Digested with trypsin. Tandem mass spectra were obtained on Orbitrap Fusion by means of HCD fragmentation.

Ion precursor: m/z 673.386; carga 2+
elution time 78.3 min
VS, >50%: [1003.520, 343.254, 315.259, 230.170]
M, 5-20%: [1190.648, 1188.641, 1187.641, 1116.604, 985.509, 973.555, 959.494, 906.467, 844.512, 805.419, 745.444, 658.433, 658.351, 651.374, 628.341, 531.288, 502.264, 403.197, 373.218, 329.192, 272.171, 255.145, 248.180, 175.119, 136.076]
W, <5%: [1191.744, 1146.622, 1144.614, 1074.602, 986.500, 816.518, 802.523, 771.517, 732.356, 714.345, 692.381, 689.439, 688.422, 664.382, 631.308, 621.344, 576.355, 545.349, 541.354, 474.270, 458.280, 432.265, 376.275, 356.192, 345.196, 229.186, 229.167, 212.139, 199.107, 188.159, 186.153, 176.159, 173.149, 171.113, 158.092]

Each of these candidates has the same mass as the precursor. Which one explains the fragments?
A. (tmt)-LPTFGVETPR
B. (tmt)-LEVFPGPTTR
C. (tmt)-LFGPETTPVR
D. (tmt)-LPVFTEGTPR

A

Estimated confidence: 0.99
Matched peaks: y1-NH3 = 158.092, PT-CO internal = 171.113, y1 = 175.119, PT internal = 199.107, cleaved tag = 230.170, y2-NH3 = 255.145, y2 = 272.171, a1 = 315.259, b1 = 343.254, y3-NH3 = 356.192, y3 = 373.218, PTFG internal = 403.197, y4 = 502.264, b3 = 541.354, PTFGVE internal = 631.308, y6 = 658.351, precursor-H2O++ = 664.382, b4 = 688.422, b5 = 745.444, y7 = 805.419, a6 = 816.518, b6 = 844.512, y8 = 906.467, b7 = 973.555, y9-H2O = 985.509, y9-NH3 = 986.500, y9 = 1003.520, b8 = 1074.602